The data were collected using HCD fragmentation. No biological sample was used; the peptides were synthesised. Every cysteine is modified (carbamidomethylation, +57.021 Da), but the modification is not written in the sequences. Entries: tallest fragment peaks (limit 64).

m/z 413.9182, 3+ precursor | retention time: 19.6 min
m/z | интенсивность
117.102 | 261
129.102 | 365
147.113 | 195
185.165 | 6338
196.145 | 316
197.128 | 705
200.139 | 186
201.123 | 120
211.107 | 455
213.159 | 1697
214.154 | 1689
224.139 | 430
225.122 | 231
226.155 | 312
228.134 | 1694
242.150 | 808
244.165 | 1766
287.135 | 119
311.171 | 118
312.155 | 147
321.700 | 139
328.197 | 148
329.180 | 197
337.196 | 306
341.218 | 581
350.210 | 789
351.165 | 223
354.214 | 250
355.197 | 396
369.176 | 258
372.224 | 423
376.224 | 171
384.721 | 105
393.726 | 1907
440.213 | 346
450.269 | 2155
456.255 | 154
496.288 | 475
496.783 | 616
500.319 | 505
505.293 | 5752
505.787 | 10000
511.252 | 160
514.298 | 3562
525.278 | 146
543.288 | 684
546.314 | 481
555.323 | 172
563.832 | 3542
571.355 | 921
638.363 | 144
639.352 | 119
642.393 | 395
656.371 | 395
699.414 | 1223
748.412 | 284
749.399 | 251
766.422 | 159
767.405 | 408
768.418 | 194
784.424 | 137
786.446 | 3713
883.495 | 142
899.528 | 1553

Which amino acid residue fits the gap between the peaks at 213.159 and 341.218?
Difference 128.059, in line with glutamine (Q) (residue mass 128.059).

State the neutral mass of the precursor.
1238.733 Da, which is the difference m/z − 1.00728 multiplied by 3.

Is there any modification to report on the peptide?
Modifications to report: none.

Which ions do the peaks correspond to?
129.102 [y1-H2O]; 147.113 [y1]; 185.165 [a2]; 200.139 [internal AK]; 201.123 [internal LS]; 213.159 [b2]; 226.155 [y2-H2O]; 228.134 [internal VQ]; 242.150 [y4-NH3++]; 244.165 [y2]; 287.135 [internal SGAA]; 311.171 [internal QLS-H2O]; 321.700 [y6++]; 328.197 [internal AKQ]; 329.180 [internal QLS]; 341.218 [b3]; 350.210 [y7++]; 354.214 [y3-H2O]; 355.197 [y3-NH3]; 372.224 [y3]; 376.224 [y11+++]; 384.721 [y8-H2O++]; 393.726 [y8++]; 450.269 [y9++]; 500.319 [y4]; 505.293 [y10-H2O++]; 505.787 [y10-NH3++]; 514.298 [y10++]; 555.323 [y11-NH3++]; 563.832 [y11++]; 571.355 [y5]; 642.393 [y6]; 699.414 [y7]; 786.446 [y8]; 899.528 [y9]

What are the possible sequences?
IVQLSGAAKQPK [99%]